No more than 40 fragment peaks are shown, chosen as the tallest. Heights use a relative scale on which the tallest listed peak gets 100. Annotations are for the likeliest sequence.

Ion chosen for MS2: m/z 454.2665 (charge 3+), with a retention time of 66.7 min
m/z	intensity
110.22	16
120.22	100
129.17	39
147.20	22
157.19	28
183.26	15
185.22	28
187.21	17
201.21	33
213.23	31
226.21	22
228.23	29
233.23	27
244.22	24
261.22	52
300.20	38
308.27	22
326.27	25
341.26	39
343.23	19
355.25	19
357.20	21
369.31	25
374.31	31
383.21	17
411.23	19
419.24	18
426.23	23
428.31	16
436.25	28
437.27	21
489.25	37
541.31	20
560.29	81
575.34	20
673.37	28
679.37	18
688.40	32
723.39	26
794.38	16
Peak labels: 120.22 -> imm F; 129.17 -> y_1-H2O; 147.20 -> y_1; 261.22 -> y_2; 357.20 -> b_3; 374.31 -> y_3; 489.25 -> y_4; 541.31 -> b_5; 560.29 -> y_5; 673.37 -> y_6; 688.40 -> b_6
Proposed peptide: IKDALFLADINK - firm
Molecular formula: C63H105N15O18
Calculated monoisotopic mass: 1359.7762 Da
Mass error: +1.1 ppm

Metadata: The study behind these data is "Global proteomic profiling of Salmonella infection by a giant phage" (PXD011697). The sample is from Salmonella phage SPN3US. The sample: material: cells; medium: M9CA medium with glucose. Digestion enzyme: trypsin. The peptides were measured on Orbitrap Fusion Lumos. Fragments were measured at unit resolution, so match them within 0.5 m/z.